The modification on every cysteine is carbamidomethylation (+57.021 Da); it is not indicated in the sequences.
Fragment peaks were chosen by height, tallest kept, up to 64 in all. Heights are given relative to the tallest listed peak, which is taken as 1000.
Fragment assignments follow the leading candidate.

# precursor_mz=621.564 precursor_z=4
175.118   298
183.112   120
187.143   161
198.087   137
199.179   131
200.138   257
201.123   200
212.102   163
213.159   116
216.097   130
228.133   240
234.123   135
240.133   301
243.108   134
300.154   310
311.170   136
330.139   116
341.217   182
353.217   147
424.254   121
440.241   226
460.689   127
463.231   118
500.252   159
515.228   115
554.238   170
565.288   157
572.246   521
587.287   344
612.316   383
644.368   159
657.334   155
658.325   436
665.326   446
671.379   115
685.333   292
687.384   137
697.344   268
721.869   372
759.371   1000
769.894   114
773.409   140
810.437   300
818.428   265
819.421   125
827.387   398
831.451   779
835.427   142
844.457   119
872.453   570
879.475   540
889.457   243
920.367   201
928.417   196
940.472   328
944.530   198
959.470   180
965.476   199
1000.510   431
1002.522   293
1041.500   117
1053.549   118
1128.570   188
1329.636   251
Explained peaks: {"759.371": "y7", "872.453": "y8", "572.246": "b6", "665.326": "y12²⁺", "658.325": "y6", "1000.510": "y9", "721.869": "y13²⁺", "587.287": "y5", "300.154": "int(GIE)", "175.118": "y1", "685.333": "b7", "1329.636": "y12", "228.133": "int(GGI)", "928.417": "b10", "1128.570": "y10", "341.217": "int(GGII)", "554.238": "b6-H2O", "500.252": "y4", "657.334": "a7", "835.427": "y16²⁺", "1041.500": "b11", "330.139": "int(SNQ)", "515.228": "b5", "769.894": "y14-NH3²⁺"}
First choice: CSGPLGIEGGIISNQQITASSTHR [firm]
Modified residues: only the fixed ones | Protein match: EGF-like repeat and discoidin I-like domain-containing protein 3 (EDIL3, A0A8C0Q139) | Position in protein: 158-181 | Neutral mass: 2482.227 Da

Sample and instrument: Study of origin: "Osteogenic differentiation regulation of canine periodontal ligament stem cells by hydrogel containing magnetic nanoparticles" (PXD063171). The biological source of the sample is Canis lupus lupus. The sample: material: periodontal ligament stem cells. The peptides result from digestion with trypsin. Instrument used: Q Exactive.